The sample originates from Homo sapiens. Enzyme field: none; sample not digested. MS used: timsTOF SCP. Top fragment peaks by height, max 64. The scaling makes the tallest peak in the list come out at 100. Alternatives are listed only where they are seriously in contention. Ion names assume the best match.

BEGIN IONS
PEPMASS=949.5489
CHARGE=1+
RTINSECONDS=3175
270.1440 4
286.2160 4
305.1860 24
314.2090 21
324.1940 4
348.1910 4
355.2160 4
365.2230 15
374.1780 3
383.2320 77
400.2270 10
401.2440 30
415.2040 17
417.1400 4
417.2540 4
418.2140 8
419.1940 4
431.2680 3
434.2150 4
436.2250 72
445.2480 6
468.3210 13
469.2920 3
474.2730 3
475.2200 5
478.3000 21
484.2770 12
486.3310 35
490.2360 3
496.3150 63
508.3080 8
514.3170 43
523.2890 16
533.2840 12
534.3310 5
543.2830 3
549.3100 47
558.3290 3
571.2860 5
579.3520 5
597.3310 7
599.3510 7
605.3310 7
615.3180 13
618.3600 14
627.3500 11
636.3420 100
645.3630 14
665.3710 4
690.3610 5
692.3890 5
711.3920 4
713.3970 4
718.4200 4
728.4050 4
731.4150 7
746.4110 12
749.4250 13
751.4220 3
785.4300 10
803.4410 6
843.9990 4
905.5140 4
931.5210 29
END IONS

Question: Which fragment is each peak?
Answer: 305.19 is y3 +TGK, 436.23 is y4 +M, 549.31 is y5 +L, 636.34 is y6 +S, 749.43 is y7 +L, 314.21 is b3 +SLL, 401.24 is b4 +S, 514.32 is b5 +L, 645.36 is b6 +M, 746.41 is b7 +T, 803.44 is b8 +G, 418.21 is y4-18, 419.19 is y4-17, 731.42 is y7-18, 383.23 is b4-18, 496.32 is b5-18, 627.35 is b6-18, 728.41 is b7-18, 785.43 is b8-18, 286.22 is a3, 486.33 is a5, 718.42 is a7, 931.52 is p-18, 445.25 is internal-LSLM

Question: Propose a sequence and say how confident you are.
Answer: SLLSLMTGK
Probability: 99%
Close rivals: nothing close

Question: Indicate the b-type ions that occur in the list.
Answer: b3, b4, b5, b6, b7 and b8.

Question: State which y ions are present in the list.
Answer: y3, y4, y5, y6 and y7.